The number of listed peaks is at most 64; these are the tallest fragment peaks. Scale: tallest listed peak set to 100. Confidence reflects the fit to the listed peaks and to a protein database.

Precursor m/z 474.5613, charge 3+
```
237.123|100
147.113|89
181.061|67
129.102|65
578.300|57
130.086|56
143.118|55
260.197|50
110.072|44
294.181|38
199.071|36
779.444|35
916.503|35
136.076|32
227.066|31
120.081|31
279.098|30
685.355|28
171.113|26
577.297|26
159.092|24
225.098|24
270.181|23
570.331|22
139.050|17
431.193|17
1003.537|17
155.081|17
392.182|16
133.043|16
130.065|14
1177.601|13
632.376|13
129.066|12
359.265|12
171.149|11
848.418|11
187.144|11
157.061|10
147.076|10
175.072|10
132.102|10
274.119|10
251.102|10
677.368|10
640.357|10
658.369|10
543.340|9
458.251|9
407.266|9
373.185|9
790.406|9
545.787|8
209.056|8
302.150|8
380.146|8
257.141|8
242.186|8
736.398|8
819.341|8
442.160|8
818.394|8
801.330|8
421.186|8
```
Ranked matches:
  EDSSSHFSWVLK (near certain)
PTMs: none | Chemical formula: C64H92N16O21 | Share of listed intensity explained: 38% | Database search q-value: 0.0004 | From protein: Protein phosphatase 1B (LOC118275876, A0A2H1V8M8) | Position in protein: 323-334 | Protein's organism: Spodoptera frugiperda | Precursor neutral mass: 1420.662 Da | Stretches of unproven order: E1-D2, S8-W9
Matched peaks:
```
237.123|100 n/a
147.113|89 y1
181.061|67 n/a
129.102|65 y1-H2O
578.300|57 n/a
130.086|56 y1-NH3
143.118|55 n/a
260.197|50 y2
110.072|44 imm H
294.181|38 n/a
199.071|36 n/a
779.444|35 y6
916.503|35 y7
136.076|32 n/a
227.066|31 b2-H2O
120.081|31 imm F
279.098|30 n/a
685.355|28 n/a
171.113|26 n/a
577.297|26 n/a
159.092|24 imm W
225.098|24 n/a
270.181|23 n/a
570.331|22 n/a
139.050|17 n/a
431.193|17 n/a
1003.537|17 y8
155.081|17 n/a
392.182|16 n/a
133.043|16 n/a
130.065|14 n/a
1177.601|13 y10
632.376|13 y5
129.066|12 n/a
359.265|12 y3
171.149|11 n/a
848.418|11 n/a
187.144|11 n/a
157.061|10 n/a
147.076|10 n/a
175.072|10 n/a
132.102|10 n/a
274.119|10 n/a
251.102|10 n/a
677.368|10 n/a
640.357|10 n/a
658.369|10 n/a
543.340|9 n/a
458.251|9 n/a
407.266|9 n/a
373.185|9 internal-SWV
790.406|9 n/a
545.787|8 y9²⁺
209.056|8 n/a
302.150|8 n/a
380.146|8 n/a
257.141|8 n/a
242.186|8 y2-H2O
736.398|8 n/a
819.341|8 n/a
442.160|8 n/a
818.394|8 n/a
801.330|8 n/a
421.186|8 internal-FSW
```

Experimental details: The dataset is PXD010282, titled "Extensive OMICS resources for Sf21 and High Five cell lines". Organisms in this study: Spodoptera frugiperda and Trichoplusia ni. Experimental condition: strain: Sf21; material: cells; extract: tryptic peptides, high pH reversed-phase prefractionated; method: MaxQuant Andromeda peak list, HCD FTMS. Protease: trypsin. The peak lists were processed by MaxQuant, which moves fragments of known charge to their 1+ m/z.